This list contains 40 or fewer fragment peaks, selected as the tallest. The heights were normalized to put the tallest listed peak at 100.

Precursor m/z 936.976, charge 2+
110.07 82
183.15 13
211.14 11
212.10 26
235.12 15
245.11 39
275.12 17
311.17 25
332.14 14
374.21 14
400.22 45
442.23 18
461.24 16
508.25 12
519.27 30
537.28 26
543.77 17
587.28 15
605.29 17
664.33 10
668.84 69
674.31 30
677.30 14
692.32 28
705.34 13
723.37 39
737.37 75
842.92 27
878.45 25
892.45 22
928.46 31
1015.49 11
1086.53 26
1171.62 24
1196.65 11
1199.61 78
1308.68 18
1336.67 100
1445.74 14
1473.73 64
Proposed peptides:
#1 RDNQYPGAIAIHHPNVA, possible, 40%
#2 RDQNYPGAIAIHHPNVA, unlikely, 30%
Precursor neutral mass: 1871.937 Da
Annotation for the leading candidate:
110.07	imm(H)
212.10	PN internal
235.12	HP internal
275.12	HH internal
311.17	PNV internal
400.22	y4
508.25	b9^2
537.28	y5
543.77	b10^2
668.84	b12^2
677.30	b5
737.37	b13^2
842.92	b15^2
892.45	b16^2
928.46	p-NH3^2
1015.49	b9
1086.53	b10
1171.62	a11
1196.65	y12
1199.61	b11
1308.68	a12
1336.67	b12
1445.74	a13
1473.73	b13

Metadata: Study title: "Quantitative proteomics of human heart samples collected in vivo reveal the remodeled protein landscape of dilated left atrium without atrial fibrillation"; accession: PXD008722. The sample material stems from Homo sapiens. The sample: material: right atrium biopsy; clinical group: mitral valve regurgitation; fraction: 2. Protease for the digest: trypsin. The fragmentation method was HCD, and the measurements were made on Q Exactive.